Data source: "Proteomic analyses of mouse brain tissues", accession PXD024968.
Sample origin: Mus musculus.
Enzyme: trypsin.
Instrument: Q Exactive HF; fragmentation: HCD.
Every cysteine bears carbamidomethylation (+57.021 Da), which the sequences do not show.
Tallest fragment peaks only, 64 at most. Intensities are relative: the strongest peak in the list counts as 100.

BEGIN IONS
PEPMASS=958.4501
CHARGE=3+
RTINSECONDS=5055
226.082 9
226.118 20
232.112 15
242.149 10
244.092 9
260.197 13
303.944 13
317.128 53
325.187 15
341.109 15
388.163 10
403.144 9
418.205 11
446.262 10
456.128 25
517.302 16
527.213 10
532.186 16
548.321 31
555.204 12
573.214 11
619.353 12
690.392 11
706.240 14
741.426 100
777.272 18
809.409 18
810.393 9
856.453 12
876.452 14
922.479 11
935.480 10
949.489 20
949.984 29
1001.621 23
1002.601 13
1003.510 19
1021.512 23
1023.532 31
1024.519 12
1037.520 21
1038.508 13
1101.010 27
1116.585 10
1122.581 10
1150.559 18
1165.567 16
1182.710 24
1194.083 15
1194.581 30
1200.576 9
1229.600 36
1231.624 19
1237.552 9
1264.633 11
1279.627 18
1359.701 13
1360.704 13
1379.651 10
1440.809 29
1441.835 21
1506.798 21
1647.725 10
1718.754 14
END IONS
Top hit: VGCVAGDEESYTVFKDLFDPIIQDR (90%)
Molecular formula: C127H193N31O43S
Monoisotopic mass: 2872.3589 Da
Mass error: -10.6 ppm
Intensity explained: 35%
Backbone bonds with an ion: 13 of 24
Protein's organism: Mus musculus
Observed mass: 2872.328 Da
Order taken from the database: V1-C3, D7-S10, Y11-V13, P20-I22, Q23-R25
Ions assigned:
741.426,y6
317.128,b3
1229.600,y21^2
1194.581,y20^2 M+1
1506.798,y12
1231.624,y10
1003.510,y8
1165.567,y19^2
1194.083,y20^2
1360.704,y11 M+1
1359.701,y11
856.453,y7
418.205,y3
935.480,y15^2
388.163,int(GCVA)
1116.585,y9
244.092,int(AGD)